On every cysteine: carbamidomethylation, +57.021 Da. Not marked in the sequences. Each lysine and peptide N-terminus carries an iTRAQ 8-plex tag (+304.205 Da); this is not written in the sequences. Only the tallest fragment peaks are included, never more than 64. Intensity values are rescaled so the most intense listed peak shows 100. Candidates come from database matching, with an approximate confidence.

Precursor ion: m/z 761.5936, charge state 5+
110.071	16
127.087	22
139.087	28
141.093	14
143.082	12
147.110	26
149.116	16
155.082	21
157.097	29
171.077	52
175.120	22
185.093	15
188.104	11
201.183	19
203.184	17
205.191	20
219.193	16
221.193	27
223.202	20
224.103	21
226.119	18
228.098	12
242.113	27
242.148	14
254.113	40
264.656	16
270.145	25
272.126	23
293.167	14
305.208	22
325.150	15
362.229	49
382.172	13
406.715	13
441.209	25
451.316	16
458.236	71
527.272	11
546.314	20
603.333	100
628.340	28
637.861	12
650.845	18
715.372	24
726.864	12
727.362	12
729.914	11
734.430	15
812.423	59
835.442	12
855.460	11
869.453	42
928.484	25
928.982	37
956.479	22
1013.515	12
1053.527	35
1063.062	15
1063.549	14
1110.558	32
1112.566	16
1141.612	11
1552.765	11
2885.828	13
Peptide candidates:
* GPSGPPGPDGNKGEP(ox)GVVGAP(ox)GTAGPSGPSGLPGER	30%
* GPSGPP(ox)GPDGNKGEPGVVGAP(ox)GTAGPSGPSGLPGER	5%
Precursor neutral mass: 3802.932 Da
Fragment matches (best match):
110.071	16 none
127.087	22 int. GP-CO
139.087	28 none
141.093	14 none
143.082	12 int. P(ox)G-CO
147.110	26 none
149.116	16 none
155.082	21 int. GP
157.097	29 int. GV
171.077	52 int. P(ox)G
175.120	22 y1
185.093	15 int. PS
188.104	11 none
201.183	19 none
203.184	17 none
205.191	20 none
219.193	16 none
221.193	27 none
223.202	20 none
224.103	21 int. PSG-H2O
226.119	18 int. AGP
228.098	12 none
242.113	27 int. PSG
242.148	14 none
254.113	40 int. P(ox)GT-H2O
264.656	16 none
270.145	25 int. P(ox)GV
272.126	23 int. P(ox)GT
293.167	14 none
305.208	22 none
325.150	15 none
362.229	49 b1
382.172	13 none
406.715	13 y8²⁺
441.209	25 y4-NH3
451.316	16 none
458.236	71 y4
527.272	11 y11²⁺
546.314	20 b3
603.333	100 b4
628.340	28 y6
637.861	12 none
650.845	18 none
715.372	24 y7
726.864	12 y16²⁺
727.362	12 y16²⁺+i
729.914	11 none
734.430	15 none
812.423	59 y8
835.442	12 none
855.460	11 b13-NH3²⁺
869.453	42 y9
928.484	25 b14²⁺
928.982	37 b14²⁺+i
956.479	22 y10
1013.515	12 b16²⁺
1053.527	35 y11
1063.062	15 b17²⁺
1063.549	14 none
1110.558	32 y12
1112.566	16 none
1141.612	11 none
1552.765	11 y31²⁺
2885.828	13 none

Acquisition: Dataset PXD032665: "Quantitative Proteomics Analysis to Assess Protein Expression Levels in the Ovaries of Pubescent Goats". Sample from Capra hircus. Sample details: strain: Anhui white goat; material: ovary; itraq mix: prepubertal and pubertal ovaries. Proteins were cut into peptides with trypsin. Source instrument: Q Exactive HF.